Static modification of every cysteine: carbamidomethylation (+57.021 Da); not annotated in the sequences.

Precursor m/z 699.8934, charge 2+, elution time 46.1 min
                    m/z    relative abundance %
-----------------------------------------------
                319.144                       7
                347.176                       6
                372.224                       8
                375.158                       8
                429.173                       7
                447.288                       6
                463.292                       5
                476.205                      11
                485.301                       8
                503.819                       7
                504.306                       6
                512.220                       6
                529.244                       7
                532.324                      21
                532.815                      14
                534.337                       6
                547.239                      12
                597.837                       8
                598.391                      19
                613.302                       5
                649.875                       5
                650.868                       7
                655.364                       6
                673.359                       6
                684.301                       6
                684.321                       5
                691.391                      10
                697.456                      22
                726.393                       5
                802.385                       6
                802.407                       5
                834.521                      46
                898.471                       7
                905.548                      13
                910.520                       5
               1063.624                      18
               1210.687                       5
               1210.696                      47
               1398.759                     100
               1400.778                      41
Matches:
- TSFGTAHVIIAGPK [near certain, 99%]
Calculated monoisotopic mass: 1397.7667 Da; Precursor error: +4.0 ppm; Protein: Peptidase family S33 (Fjoh_2171, A5FHX2); Location: 61-74; Precursor neutral mass: 1397.772 Da; Residues the ladder does not order: T1-S2, G4-T5, A11-K14
Marked peaks: 372.224 (y4); 476.205 (b5-H2O); 485.301 (y5); 532.324 (y11++); 598.391 (y6); 684.301 (b7-H2O); 697.456 (y7); 834.521 (y8); 905.548 (y9); 1063.624 (y11); 1210.696 (y12)

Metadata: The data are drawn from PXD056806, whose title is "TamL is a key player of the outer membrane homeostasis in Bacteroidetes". The material is from Flavobacterium johnsoniae. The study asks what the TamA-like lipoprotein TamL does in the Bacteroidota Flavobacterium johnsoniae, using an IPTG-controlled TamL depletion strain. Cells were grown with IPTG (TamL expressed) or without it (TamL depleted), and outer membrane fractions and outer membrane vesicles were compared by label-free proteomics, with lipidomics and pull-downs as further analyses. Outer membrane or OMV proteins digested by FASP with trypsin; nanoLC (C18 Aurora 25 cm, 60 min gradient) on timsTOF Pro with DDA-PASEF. enzyme=trypsin. Mass spectrometer: timsTOF Pro.